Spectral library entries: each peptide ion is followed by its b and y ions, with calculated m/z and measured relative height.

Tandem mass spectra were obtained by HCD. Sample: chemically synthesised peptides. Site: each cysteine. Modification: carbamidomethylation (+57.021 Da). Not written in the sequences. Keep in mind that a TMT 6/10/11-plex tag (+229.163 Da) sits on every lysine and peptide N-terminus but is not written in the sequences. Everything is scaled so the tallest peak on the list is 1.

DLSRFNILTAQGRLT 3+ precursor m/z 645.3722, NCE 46
* 120.066 | 0.16 "y1"
* 233.150 | 0.14 "y2"
* 345.197 | 1.00 "b1"
* 351.211 | 0.36 "b4++"
* 389.251 | 0.04 "y3"
* 424.745 | 0.04 "b5++"
* 446.272 | 0.22 "y4"
* 458.281 | 0.54 "b2"
* 481.766 | 0.48 "b6++"
* 538.309 | 0.33 "b7++"
* 545.313 | 0.37 "b3"
* 574.331 | 0.26 "y5"
* 594.851 | 0.20 "b8++"
* 645.368 | 0.56 "y6"
* 680.893 | 0.13 "b10++"
* 695.402 | 0.02 "y12++"
* 701.414 | 0.02 "b4"
* 744.922 | 0.08 "b11++"
* 746.416 | 0.33 "y7"
* 773.433 | 0.08 "b12++"
* 795.460 | 0.04 "y14++"
* 859.500 | 0.21 "y8"
* 962.526 | 0.04 "b6"
* 972.584 | 0.05 "y9"
* 1075.610 | 0.02 "b7"
* 1086.627 | 0.04 "y10"
* 1233.695 | 0.03 "y11"
* 1289.741 | 0.02 "b9"
* 1360.779 | 0.02 "b10"

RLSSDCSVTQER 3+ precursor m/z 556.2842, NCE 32
* 175.119 | 0.28 "y1"
* 193.639 | 0.04 "b1++"
* 250.181 | 0.01 "b2++"
* 267.138 | 0.02 "y4++"
* 293.697 | 0.02 "b3++"
* 304.162 | 0.03 "y2"
* 337.213 | 0.02 "b4++"
* 394.727 | 1.00 "b5++"
* 432.220 | 0.06 "y3"
* 440.203 | 0.02 "y7++"
* 474.742 | 0.08 "b6++"
* 518.258 | 0.16 "b7++"
* 533.268 | 0.32 "y4"
* 567.792 | 0.14 "b8++"
* 618.316 | 0.10 "b9++"
* 632.336 | 0.13 "y5"
* 682.346 | 0.09 "b10++"
* 719.368 | 0.15 "y6"
* 746.867 | 0.14 "b11++"
* 788.446 | 0.03 "b5"
* 879.399 | 0.30 "y7"
* 994.426 | 0.02 "y8"
* 1035.509 | 0.02 "b7"
* 1081.458 | 0.01 "y9"

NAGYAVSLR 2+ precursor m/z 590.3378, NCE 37
* 175.119 | 1.00 "y1"
* 288.203 | 0.09 "y2"
* 344.213 | 0.38 "b1"
* 375.235 | 0.10 "y3"
* 415.250 | 0.17 "b2"
* 472.272 | 0.30 "b3"
* 474.303 | 0.06 "y4"
* 545.341 | 0.09 "y5"
* 635.335 | 0.63 "b4"
* 706.372 | 0.93 "b5"
* 708.404 | 0.05 "y6"
* 765.425 | 0.23 "y7"
* 805.441 | 0.38 "b6"
* 836.462 | 0.28 "y8"
* 892.473 | 0.30 "b7"

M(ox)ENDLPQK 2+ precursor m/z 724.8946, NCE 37
* 376.276 | 0.29 "y1"
* 377.206 | 0.06 "b1"
* 504.334 | 0.07 "y2"
* 506.248 | 0.03 "b2"
* 601.387 | 1.00 "y3"
* 620.291 | 0.01 "b3"
* 714.471 | 0.65 "y4"
* 735.318 | 0.24 "b4"
* 829.498 | 0.07 "y5"
* 848.402 | 0.10 "b5"
* 943.541 | 0.10 "y6"
* 1072.584 | 0.11 "y7"

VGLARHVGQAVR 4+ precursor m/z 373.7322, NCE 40
* 175.119 | 0.84 "y1"
* 274.187 | 0.22 "y2"
* 288.519 | 0.02 "b6+++"
* 329.239 | 0.33 "b1"
* 345.224 | 0.37 "y3"
* 363.745 | 1.00 "b5++"
* 383.720 | 0.01 "y7++"
* 386.260 | 0.67 "b2"
* 432.274 | 0.19 "b6++"
* 473.283 | 0.14 "y4"
* 481.809 | 0.03 "b7++"
* 497.289 | 0.01 "y9++"
* 499.344 | 0.41 "b3"
* 510.319 | 0.06 "b8++"
* 530.305 | 0.31 "y5"
* 570.381 | 0.30 "b4"
* 574.349 | 0.02 "b9++"
* 629.373 | 0.06 "y6"
* 726.482 | 0.21 "b5"
* 766.432 | 0.02 "y7"

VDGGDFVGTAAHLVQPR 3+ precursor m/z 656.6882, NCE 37
* 175.119 | 0.07 "y1"
* 272.172 | 0.17 "y2"
* 329.239 | 0.07 "b1"
* 375.224 | 0.23 "y6++"
* 400.230 | 0.11 "y3"
* 410.743 | 0.03 "y7++"
* 444.266 | 0.14 "b2"
* 446.262 | 0.04 "y8++"
* 496.785 | 0.02 "y9++"
* 499.299 | 0.40 "y4"
* 501.287 | 0.04 "b3"
* 525.296 | 0.05 "y10++"
* 558.308 | 0.07 "b4"
* 574.830 | 0.02 "y11++"
* 612.383 | 0.47 "y5"
* 648.365 | 0.01 "y12++"
* 673.335 | 1.00 "b5"
* 678.841 | 0.05 "b12++"
* 735.383 | 0.03 "b13++"
* 749.442 | 0.33 "y6"
* 820.404 | 0.56 "b6"
* 891.516 | 0.15 "y8"
* 919.472 | 0.11 "b7"
* 976.494 | 0.09 "b8"
* 992.564 | 0.04 "y9"
* 1049.585 | 0.20 "y10"
* 1077.541 | 0.03 "b9"
* 1148.578 | 0.04 "b10"
* 1219.616 | 0.04 "b11"

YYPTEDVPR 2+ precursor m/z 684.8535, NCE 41
* 175.119 | 0.51 "y1"
* 272.172 | 0.53 "y2"
* 371.240 | 1.00 "y3"
* 393.234 | 0.79 "b1"
* 486.267 | 0.17 "y4"
* 556.297 | 0.65 "b2"
* 615.310 | 0.04 "y5"
* 716.357 | 0.03 "y6"
* 754.397 | 0.09 "b4"
* 813.410 | 0.31 "y7"
* 883.440 | 0.09 "b5"
* 976.473 | 0.16 "y8"
* 998.467 | 0.65 "b6"

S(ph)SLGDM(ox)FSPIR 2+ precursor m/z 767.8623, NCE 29
* 175.119 | 1.00 "y1"
* 288.203 | 0.05 "y2"
* 385.256 | 0.61 "y3"
* 397.169 | 0.77 "b1"
* 472.288 | 0.33 "y4"
* 484.201 | 0.09 "b2"
* 597.285 | 0.22 "b3"
* 619.356 | 0.22 "y5"
* 654.306 | 0.16 "b4"
* 766.392 | 0.64 "y6"
* 769.333 | 0.86 "b5"
* 881.419 | 0.08 "y7"
* 916.368 | 0.08 "b6"
* 938.440 | 0.15 "y8"
* 1051.524 | 0.08 "y9"
* 1138.556 | 0.16 "y10"

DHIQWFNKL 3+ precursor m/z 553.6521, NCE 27
* 132.102 | 0.02 "y1"
* 241.632 | 0.03 "b2++"
* 298.174 | 0.08 "b3++"
* 345.197 | 0.03 "b1"
* 362.203 | 1.00 "b4++"
* 375.739 | 0.04 "y4++"
* 455.243 | 0.57 "b5++"
* 468.779 | 0.08 "y5++"
* 482.256 | 0.40 "b2"
* 489.360 | 0.21 "y2"
* 528.777 | 0.23 "b6++"
* 532.808 | 0.05 "y6++"
* 585.798 | 0.09 "b7++"
* 589.350 | 0.02 "y7++"
* 595.340 | 0.40 "b3"
* 603.403 | 0.66 "y3"
* 723.399 | 0.35 "b4"
* 750.471 | 0.46 "y4"
* 909.478 | 0.04 "b5"
* 936.550 | 0.34 "y5"
* 1064.609 | 0.03 "y6"

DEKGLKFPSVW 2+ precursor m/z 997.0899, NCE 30
* 205.097 | 0.02 "y1"
* 345.197 | 0.11 "b1"
* 474.240 | 0.05 "b2"
* 488.250 | 0.12 "y4"
* 635.319 | 0.06 "y5"
* 679.934 | 0.40 "b6++"
* 753.468 | 0.97 "b7++"
* 760.474 | 0.10 "y9++"
* 801.995 | 0.06 "b8++"
* 824.995 | 0.51 "y10++"
* 831.498 | 0.15 "b3"
* 845.511 | 0.56 "b9++"
* 888.519 | 0.05 "b4"
* 895.045 | 1.00 "b10++"
* 992.577 | 0.08 "y6"
* 1001.603 | 0.07 "b5"
* 1105.661 | 0.03 "y7"
* 1162.682 | 0.07 "y8"
* 1358.861 | 0.05 "b6"
* 1505.929 | 0.06 "b7"

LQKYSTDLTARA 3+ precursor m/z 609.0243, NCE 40
* 246.156 | 0.11 "y2"
* 343.254 | 0.20 "b1"
* 414.789 | 0.15 "b3++"
* 418.241 | 0.05 "y4"
* 471.313 | 0.11 "b2"
* 496.321 | 0.11 "b4++"
* 531.325 | 0.50 "y5"
* 539.837 | 0.08 "b5++"
* 590.361 | 0.06 "b6++"
* 646.352 | 0.05 "y6"
* 647.874 | 1.00 "b7++"
* 677.880 | 0.04 "y10++"
* 704.416 | 0.14 "b8++"
* 741.909 | 0.09 "y11++"
* 747.400 | 0.04 "y7"
* 754.940 | 0.10 "b9++"
* 997.495 | 0.08 "y9"

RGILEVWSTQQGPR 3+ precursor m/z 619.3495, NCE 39
* 175.119 | 0.09 "y1"
* 193.639 | 0.02 "b1++"
* 222.150 | 0.05 "b2++"
* 272.172 | 0.06 "y2"
* 278.692 | 0.04 "b3++"
* 329.193 | 0.18 "y3"
* 335.234 | 0.08 "b4++"
* 399.755 | 1.00 "b5++"
* 443.293 | 0.02 "b2"
* 449.290 | 0.28 "b6++"
* 457.252 | 0.16 "y4"
* 480.238 | 0.01 "y8++"
* 542.329 | 0.12 "b7++"
* 556.377 | 0.05 "b3"
* 585.310 | 0.14 "y5"
* 585.845 | 0.08 "b8++"
* 636.369 | 0.04 "b9++"
* 669.461 | 0.05 "b4"
* 686.358 | 0.24 "y6"
* 700.398 | 0.04 "b10++"
* 764.428 | 0.02 "b11++"
* 773.390 | 0.63 "y7"
* 798.503 | 0.41 "b5"
* 841.465 | 0.01 "b13++"
* 897.572 | 0.13 "b6"
* 959.469 | 0.24 "y8"
* 1058.538 | 0.07 "y9"
* 1083.651 | 0.02 "b7"
* 1187.580 | 0.02 "y10"

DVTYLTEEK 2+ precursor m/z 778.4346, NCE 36
* 345.197 | 1.00 "b1"
* 376.276 | 0.58 "y1"
* 444.266 | 0.54 "b2"
* 505.318 | 0.44 "y2"
* 545.313 | 0.64 "b3"
* 634.361 | 0.28 "y3"
* 708.377 | 0.67 "b4"
* 735.409 | 0.64 "y4"
* 821.461 | 0.61 "b5"
* 848.493 | 0.46 "y5"
* 922.508 | 0.23 "b6"
* 1011.556 | 0.37 "y6"
* 1051.551 | 0.23 "b7"
* 1112.604 | 0.44 "y7"
* 1180.594 | 0.26 "b8"
* 1211.672 | 0.27 "y8"